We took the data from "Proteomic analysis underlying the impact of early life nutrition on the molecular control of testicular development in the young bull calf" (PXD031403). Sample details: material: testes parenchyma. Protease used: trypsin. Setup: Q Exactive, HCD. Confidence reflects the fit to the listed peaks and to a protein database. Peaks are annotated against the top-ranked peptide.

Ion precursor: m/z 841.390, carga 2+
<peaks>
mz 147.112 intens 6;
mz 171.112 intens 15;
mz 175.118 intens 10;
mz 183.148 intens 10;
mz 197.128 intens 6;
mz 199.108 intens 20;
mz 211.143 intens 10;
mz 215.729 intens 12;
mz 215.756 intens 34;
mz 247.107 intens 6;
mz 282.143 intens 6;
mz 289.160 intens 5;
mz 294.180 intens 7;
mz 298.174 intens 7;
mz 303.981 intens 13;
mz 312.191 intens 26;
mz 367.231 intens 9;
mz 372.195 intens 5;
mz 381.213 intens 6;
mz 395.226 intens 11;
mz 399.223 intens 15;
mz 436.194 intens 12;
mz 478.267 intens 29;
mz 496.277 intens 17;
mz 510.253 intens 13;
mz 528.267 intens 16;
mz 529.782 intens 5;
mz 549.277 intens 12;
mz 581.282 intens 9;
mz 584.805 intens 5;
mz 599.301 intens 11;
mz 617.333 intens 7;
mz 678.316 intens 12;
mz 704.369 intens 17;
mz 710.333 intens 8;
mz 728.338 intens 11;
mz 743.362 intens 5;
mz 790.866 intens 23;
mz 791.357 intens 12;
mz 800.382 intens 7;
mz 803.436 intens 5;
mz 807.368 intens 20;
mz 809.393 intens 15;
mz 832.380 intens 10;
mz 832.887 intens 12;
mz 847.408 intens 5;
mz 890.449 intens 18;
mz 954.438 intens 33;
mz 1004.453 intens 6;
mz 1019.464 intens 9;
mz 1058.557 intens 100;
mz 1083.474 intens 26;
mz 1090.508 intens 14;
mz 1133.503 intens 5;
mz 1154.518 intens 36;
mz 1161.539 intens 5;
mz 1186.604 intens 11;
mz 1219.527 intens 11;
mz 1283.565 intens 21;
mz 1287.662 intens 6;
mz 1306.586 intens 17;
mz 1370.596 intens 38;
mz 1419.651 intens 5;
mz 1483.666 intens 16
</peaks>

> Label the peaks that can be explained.
y1 +R (175.12), y2 +N (289.16), y3 +M(ox) (436.19), y4 +I (549.28), y5 +E (678.32), y6 +E (807.37), y7 +F (954.44), y8 +E (1083.47), y9 +A (1154.52), y10 +E (1283.57), y11 +S (1370.60), y12 +L (1483.67), y13^2 +P (790.87), b2 +TP (199.11), b3 +L (312.19), b4 +S (399.22), b5 +E (528.27), b6 +A (599.30), b7 +E (728.34), b9 +FE (1004.45), b10 +E (1133.50), y3-64 (372.20), y6-64 (743.36), y9-64 (1090.51), y11-64 (1306.59), b3-18 (294.18), b4-18 (381.21), b5-18 (510.25), b6-18 (581.28), b7-18 (710.33), a2 (171.11), p-64^2 (809.39), p-18^2 (832.38), p-17^2 (832.89), internal PL-28 (183.15), internal PL (211.14), internal PLS (298.17)

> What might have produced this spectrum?
TPLSEAEFEEIM(ox)NR
P(correct): 0.99

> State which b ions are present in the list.
b2, b3, b4, b5, b6, b7, b9 and b10.

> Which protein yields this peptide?
Cleavage and polyadenylation specificity factor subunit 6 (CPSF6, Q0P5D2), residues 407 to 420.